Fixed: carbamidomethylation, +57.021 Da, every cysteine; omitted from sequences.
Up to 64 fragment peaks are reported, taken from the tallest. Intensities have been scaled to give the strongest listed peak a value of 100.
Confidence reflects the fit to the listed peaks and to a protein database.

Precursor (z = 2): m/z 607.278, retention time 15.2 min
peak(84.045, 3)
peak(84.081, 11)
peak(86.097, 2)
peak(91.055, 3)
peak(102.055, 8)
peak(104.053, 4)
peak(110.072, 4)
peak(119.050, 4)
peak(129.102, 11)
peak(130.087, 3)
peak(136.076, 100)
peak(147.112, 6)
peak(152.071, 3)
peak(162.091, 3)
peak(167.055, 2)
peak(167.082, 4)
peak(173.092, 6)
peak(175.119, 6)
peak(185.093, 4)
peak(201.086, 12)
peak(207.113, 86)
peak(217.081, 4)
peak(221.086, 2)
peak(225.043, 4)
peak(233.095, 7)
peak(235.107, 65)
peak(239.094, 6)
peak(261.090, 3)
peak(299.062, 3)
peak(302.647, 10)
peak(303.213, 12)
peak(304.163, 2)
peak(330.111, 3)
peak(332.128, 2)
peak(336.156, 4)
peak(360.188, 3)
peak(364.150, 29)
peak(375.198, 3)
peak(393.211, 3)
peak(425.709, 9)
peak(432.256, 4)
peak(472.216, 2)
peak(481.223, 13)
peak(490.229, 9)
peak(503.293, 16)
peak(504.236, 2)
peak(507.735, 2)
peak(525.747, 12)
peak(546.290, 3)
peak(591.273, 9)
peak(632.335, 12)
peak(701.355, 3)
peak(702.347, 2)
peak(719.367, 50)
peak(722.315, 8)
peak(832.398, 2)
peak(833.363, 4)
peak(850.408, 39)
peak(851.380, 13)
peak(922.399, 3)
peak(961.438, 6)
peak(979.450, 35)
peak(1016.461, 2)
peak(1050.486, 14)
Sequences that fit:
  YAEMSEAERK, near certain
Share of listed intensity explained: 84%
Observed mass: 1212.541 Da
Peak identities:
  84.045 imm(E-18)
  84.081 imm(K-17)
  102.055 imm(E)
  104.053 imm(M)
  129.102 y1-18
  130.087 y1-17
  136.076 imm(Y)
  147.112 y1
  173.092 int. AE-28
  201.086 int. AE
  207.113 a2
  217.081 int. SE
  233.095 int. EM-28
  235.107 b2
  261.090 int. EM
  303.213 y2
  332.128 int. AEM
  336.156 a3
  360.188 y6(2+)
  364.150 b3
  425.709 y7(2+)
  432.256 y3
  481.223 y8-18(2+)
  490.229 y8(2+)
  503.293 y4
  525.747 y9(2+)
  632.335 y5
  701.355 y6-18
  702.347 y6-17
  719.367 y6
  832.398 y7-18
  850.408 y7
  961.438 y8-18
  979.450 y8
  1050.486 y9

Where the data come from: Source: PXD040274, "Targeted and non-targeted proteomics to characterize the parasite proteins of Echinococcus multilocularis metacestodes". This sample is of Echinococcus multilocularis origin. Sample details: material: metacestode vesicle tissue; method: nanoLC C18, Q Exactive, data-dependent label-free. Protein digestion was performed with trypsin. The peptide ions were fragmented by HCD.